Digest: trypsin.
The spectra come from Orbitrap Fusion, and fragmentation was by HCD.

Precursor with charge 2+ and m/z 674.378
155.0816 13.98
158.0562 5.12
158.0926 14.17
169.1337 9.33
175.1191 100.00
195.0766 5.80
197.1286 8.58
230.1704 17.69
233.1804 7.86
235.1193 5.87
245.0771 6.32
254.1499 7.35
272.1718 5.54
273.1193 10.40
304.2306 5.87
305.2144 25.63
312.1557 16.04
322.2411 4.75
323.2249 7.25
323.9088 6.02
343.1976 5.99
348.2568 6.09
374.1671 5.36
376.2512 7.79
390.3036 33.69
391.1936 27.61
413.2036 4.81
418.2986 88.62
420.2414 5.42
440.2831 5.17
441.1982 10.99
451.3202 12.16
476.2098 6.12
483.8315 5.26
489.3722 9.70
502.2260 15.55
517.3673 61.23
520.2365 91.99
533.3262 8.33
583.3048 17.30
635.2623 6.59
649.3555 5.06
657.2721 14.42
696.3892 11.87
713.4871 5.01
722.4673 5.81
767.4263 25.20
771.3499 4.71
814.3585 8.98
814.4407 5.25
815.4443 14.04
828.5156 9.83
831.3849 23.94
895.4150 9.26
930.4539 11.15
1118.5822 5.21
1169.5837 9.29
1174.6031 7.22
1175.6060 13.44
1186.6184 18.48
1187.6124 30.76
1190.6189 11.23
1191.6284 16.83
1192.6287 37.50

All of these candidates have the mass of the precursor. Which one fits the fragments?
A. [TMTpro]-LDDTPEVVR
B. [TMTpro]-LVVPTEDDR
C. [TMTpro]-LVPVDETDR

C.

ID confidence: almost certain, 99%
Explained peaks:
ion	m/z
y1-NH3	158.09
internal VP-CO	169.13
y1	175.12
internal VP	197.13
internal DE	245.08
y2-NH3	273.12
whole tag	305.21
internal PVD	312.16
y3-NH3	374.17
a1	390.30
y3	391.19
b1	418.30
internal PVDE	441.20
a2	489.37
y4-H2O	502.23
b2	517.37
y4	520.24
y5	635.26
internal PVDETD	657.27
b4	713.49
y7-NH3	814.36
b5	828.52
y7	831.38
y8	930.45